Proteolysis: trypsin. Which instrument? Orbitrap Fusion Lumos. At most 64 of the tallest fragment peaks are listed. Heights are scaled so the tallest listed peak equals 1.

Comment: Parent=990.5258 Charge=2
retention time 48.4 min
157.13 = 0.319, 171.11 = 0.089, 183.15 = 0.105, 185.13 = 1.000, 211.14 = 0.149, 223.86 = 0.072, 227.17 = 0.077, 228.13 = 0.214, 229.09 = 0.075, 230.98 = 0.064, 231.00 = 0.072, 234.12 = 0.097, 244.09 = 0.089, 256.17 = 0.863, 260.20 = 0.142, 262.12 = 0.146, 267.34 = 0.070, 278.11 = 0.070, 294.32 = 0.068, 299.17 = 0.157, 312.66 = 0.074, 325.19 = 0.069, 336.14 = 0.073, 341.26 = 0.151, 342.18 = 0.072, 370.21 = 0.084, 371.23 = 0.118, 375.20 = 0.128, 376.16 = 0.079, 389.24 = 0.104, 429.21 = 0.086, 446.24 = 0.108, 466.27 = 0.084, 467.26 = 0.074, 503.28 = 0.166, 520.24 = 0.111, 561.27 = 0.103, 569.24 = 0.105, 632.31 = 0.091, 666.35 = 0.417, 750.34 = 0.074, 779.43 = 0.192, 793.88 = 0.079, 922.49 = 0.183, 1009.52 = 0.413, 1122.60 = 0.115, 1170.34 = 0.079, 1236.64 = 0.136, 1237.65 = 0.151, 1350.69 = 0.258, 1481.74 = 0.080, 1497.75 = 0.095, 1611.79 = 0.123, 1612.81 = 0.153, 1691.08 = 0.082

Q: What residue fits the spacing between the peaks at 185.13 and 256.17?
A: Gap: 71.04 | Match: alanine (A) | Residue mass: 71.04

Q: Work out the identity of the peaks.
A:
260.20,y(2)
389.24,y(3)
503.28,y(4)
666.35,y(5)
779.43,y(6)
922.49,y(7)
1009.52,y(8)
1122.60,y(9)
1236.64,y(10)
1350.69,y(11)
1497.75,y(12)
1611.79,y(13)
185.13,b(2)
256.17,b(3)
371.23,y(3)-H2O
466.27,b(5)-NH3
157.13,a(2)
228.13,internal-IN
229.09,internal-NN
234.12,internal-NF-CO
244.09,internal-NE
262.12,internal-NF
278.11,internal-YN
299.17,internal-AIN
342.18,internal-NNL
370.21,internal-AAIN
375.20,internal-INF
376.16,internal-NFN
429.21,internal-NNLS
446.24,internal-AINF
520.24,internal-IYNE
1237.65,y(10) 13C

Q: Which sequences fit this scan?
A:
1. LAAINFNNLSE(me)IYNELK, high, 90%

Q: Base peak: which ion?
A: The m/z 185.13 peak is b(2), meaning the first 2 residues (LA), charge 1+.

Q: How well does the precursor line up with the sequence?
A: Error +0.3 ppm vs. calculated m/z 990.5255.

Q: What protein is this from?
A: Uncharacterized protein (Fjoh_3420, A5FEC9), residues 196 to 212.

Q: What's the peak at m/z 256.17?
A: What appears at m/z 256.17 is b(3), namely the first 3 residues (LAA), charge 1+.